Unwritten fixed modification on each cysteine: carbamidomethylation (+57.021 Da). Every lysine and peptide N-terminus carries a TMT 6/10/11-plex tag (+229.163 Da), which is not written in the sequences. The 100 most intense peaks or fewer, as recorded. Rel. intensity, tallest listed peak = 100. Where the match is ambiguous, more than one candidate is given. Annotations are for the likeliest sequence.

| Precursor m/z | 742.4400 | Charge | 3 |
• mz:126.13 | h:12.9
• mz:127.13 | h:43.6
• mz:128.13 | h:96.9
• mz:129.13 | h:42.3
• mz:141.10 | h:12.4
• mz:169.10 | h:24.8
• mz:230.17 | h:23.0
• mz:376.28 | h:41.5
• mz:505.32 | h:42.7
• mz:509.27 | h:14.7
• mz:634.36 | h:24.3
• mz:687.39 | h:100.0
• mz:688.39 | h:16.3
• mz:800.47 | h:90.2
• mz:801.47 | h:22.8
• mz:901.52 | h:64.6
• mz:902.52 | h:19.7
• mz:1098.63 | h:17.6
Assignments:
y_1 +K: 376.28
y_2 +E: 505.32
y_3 +E: 634.36
y_6 +PAV: 901.52
b_4: 687.39
b_5 +L: 800.47
b_8 +LQG: 1098.63
int(PA-28): 141.10
int(PA): 169.10
tag ion: 230.17
tag reporter: 126.13
tag reporter: 127.13
tag reporter: 128.13
tag reporter: 129.13
b_4 isotope: 688.39
b_5 isotope: 801.47
y_6 isotope: 902.52
Best hit: QTIDLLQGLLPAVEEK, probability 0.90
Elemental formula: C95[13C]8H175N21[15N]2O30
Matched intensity: 98%
Bonds covered: 7 of 15
Protein match: Dynein axonemal heavy chain 5 (dnah5l, A0A8M1RI45)
Position in protein: 2496-2511
Precursor neutral mass: 2224.298 Da
Order not fixed by the main ion series: Q1-D4, L6-G8, P11-V13

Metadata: In terms of species, the sample is from Danio rerio. Cleavage enzyme: trypsin. The measurements were made on Q Exactive.